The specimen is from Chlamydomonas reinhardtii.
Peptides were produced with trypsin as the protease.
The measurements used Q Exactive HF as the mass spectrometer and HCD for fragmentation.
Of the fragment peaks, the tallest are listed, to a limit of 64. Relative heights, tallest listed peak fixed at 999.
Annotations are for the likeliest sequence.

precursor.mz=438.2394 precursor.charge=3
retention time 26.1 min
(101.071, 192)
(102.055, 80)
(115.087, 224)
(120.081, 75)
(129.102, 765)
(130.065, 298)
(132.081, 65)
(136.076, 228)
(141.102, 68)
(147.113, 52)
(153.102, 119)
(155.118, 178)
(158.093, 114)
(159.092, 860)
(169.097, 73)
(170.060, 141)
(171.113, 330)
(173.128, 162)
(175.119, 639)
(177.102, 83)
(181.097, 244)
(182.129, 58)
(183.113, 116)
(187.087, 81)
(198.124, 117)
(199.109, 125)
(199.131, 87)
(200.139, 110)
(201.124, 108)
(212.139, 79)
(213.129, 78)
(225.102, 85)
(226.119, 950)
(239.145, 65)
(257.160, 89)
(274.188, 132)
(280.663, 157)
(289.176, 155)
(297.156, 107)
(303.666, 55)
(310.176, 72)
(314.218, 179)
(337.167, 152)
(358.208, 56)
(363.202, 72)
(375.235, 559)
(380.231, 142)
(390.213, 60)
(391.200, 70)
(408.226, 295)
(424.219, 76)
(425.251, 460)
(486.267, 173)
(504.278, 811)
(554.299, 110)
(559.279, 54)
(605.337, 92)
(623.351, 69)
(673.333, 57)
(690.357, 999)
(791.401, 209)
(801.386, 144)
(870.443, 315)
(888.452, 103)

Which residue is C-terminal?
Residue: arginine (R).

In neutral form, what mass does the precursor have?
It is 1311.696 Da, since (m/z − 1.00728) × 3 gives that value.

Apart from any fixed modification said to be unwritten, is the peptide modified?
Negative.

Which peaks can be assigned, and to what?
175.119 y1 +R | 274.188 y2 +V | 375.235 y3 +T | 504.278 y4 +E | 690.357 y5 +W | 791.401 y6 +T | 888.452 y7 +P | 200.139 b2 +KA | 425.251 b4 +PQ | 213.129 b4²⁺ | 623.351 b6 +PT | 158.093 y1-NH3 | 257.160 y2-NH3 | 358.208 y3-NH3 | 486.267 y4-H2O | 673.333 y5-NH3 | 337.167 y5-NH3²⁺ | 870.443 y7-H2O | 182.129 b2-H2O | 183.113 b2-NH3 | 408.226 b4-NH3 | 605.337 b6-H2O | 303.666 b6-NH3²⁺ | 141.102 int. AP-CO | 169.097 int. AP | 171.113 int. PT-CO | 173.128 int. TV-CO | 181.097 int. PT-H2O | 198.124 int. PQ-CO | 199.109 int. PT | 201.124 int. TV | 226.119 int. PQ | 297.156 int. APQ | 424.219 int. PQPT | 101.071 immonium Q | 102.055 immonium E | 159.092 immonium W

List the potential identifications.
KAPQPTWETVR
Certainty: 99%
Alternatives: -